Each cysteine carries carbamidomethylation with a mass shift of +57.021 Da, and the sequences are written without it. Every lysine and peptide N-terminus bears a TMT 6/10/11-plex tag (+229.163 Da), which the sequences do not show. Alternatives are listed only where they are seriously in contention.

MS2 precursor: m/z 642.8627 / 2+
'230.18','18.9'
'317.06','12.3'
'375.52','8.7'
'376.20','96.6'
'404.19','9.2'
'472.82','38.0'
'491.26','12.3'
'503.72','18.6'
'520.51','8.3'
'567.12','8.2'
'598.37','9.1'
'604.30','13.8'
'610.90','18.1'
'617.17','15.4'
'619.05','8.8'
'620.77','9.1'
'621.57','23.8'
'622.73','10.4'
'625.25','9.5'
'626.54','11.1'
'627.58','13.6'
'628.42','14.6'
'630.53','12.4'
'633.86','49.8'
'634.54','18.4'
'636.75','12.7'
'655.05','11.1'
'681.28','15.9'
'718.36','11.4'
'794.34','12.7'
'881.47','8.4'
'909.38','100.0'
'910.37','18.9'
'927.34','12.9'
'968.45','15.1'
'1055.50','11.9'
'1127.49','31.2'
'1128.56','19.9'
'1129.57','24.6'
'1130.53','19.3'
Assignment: SSYNLDK
Confidence in the match: firm
Other possibilities: none found
PTMs: only the fixed ones; Share of listed intensity explained: 48%; Measured neutral mass: 1283.711 Da; Order taken from the database: none
Annotated peaks: 909.38 -> b6, 376.20 -> y1 or a2, 633.86 -> parent-18^2, 910.37 -> b6 isotope, 681.28 -> b4, 968.45 -> y6, 604.30 -> y3, 794.34 -> b5, 491.26 -> y2, 317.06 -> b1, 718.36 -> y4, 404.19 -> b2, 881.47 -> y5, 567.12 -> b3

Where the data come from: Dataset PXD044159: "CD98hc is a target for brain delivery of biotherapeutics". Sample from Homo sapiens. Proteolytic enzyme: trypsin. MS/MS on Orbitrap Fusion, fragmentation by CID. Fragments were measured at unit resolution, so match them within 0.5 m/z.